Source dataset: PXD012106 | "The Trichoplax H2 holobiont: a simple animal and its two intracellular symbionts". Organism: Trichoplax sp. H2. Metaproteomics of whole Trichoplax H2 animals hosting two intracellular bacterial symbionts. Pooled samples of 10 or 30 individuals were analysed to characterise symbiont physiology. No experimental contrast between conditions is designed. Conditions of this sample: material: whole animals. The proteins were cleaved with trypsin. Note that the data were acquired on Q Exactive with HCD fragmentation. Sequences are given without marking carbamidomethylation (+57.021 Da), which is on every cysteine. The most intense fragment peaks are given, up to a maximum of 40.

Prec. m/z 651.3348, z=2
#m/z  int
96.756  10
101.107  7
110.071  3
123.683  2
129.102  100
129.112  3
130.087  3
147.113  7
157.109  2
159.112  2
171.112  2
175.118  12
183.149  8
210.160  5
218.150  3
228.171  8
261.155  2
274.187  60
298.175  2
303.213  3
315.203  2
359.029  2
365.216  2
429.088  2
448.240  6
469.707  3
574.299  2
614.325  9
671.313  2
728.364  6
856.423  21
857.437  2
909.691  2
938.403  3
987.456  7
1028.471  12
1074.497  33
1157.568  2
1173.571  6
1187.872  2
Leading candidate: KVSMGANPQDVR (confidence 0.99)
Modified residues: none
Calculated monoisotopic mass: 1300.6558 Da
Precursor mass error: -0.6 ppm
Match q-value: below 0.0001
Protein match: Heat shock protein 60 (TRIADDRAFT_54071, B3RR11)
Measured neutral mass: 1300.655 Da
Peak annotations: a1 at 101.107, Imm-R at 129.112, y1-H2O at 157.109, y1 at 175.118, b2-H2O at 210.160, b2 at 228.171, y2 at 274.187, b3-NH3 at 298.175, b3 at 315.203, b6 at 574.299, y5 at 614.325, b7-NH3 at 671.313, y6 at 728.364, y8 at 856.423, y9 at 987.456, b10 at 1028.471, y10 at 1074.497, y11 at 1173.571